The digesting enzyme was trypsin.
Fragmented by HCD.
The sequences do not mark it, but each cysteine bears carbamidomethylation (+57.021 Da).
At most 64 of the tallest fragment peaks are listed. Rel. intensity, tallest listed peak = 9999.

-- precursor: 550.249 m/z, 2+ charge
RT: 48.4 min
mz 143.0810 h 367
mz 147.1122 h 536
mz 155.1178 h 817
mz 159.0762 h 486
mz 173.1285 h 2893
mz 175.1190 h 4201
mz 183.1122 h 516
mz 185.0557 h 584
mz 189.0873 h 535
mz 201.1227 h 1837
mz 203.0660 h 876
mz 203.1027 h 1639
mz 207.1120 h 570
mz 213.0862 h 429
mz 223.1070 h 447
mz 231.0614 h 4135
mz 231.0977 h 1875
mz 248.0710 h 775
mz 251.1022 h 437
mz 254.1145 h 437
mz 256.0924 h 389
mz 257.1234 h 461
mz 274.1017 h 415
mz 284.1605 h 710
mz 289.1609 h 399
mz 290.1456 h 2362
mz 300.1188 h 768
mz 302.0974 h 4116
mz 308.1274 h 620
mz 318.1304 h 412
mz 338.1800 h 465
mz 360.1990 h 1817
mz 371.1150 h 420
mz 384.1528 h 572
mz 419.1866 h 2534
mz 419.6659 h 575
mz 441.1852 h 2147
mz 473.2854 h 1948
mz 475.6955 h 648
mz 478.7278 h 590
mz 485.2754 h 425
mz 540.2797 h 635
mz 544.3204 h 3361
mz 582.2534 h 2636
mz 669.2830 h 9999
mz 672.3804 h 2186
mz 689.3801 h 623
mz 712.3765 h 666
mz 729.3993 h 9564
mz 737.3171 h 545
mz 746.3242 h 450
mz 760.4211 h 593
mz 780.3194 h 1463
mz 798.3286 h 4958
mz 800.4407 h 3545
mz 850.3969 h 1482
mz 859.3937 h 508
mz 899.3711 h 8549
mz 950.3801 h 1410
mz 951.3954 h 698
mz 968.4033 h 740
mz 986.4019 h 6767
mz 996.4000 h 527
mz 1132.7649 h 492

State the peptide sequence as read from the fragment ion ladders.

The precursor, m/z 550.249 with charge state 2+, has neutral mass 1098.483 Da.

Series: y; read from: C-terminus; start: water plus a proton (19.018):
y1 175.1190: +156.1012 = R
y2 290.1456: +115.0266 = D
y3 419.1866: +129.0410 = E
y4 582.2534: +163.0668 = Y
y5 669.2830: +87.0296 = S
y6 798.3286: +129.0456 = E
y7 899.3711: +101.0425 = T
y8 986.4019: +87.0308 = S
What is left from the last y ion to MH+: 113.09 = L/I

The peptide matched here is LSTESYEDR; its mass is calculated as 1098.483 Da. These steps cannot tell L from I.

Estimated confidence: firm, 99%
Annotation:
173.1285	a2
175.1190	y1
183.1122	b2-H2O
189.0873	ST internal
201.1227	b2
203.1027	TE-CO internal
213.0862	TE-H2O internal
223.1070	SY-CO internal
231.0977	TE internal
251.1022	SY internal
284.1605	b3-H2O
290.1456	y2
300.1188	STE-H2O internal
318.1304	STE internal
419.1866	y3
441.1852	y7-H2O^2+
582.2534	y4
669.2830	y5
780.3194	y6-H2O
798.3286	y6
899.3711	y7
968.4033	y8-H2O
986.4019	y8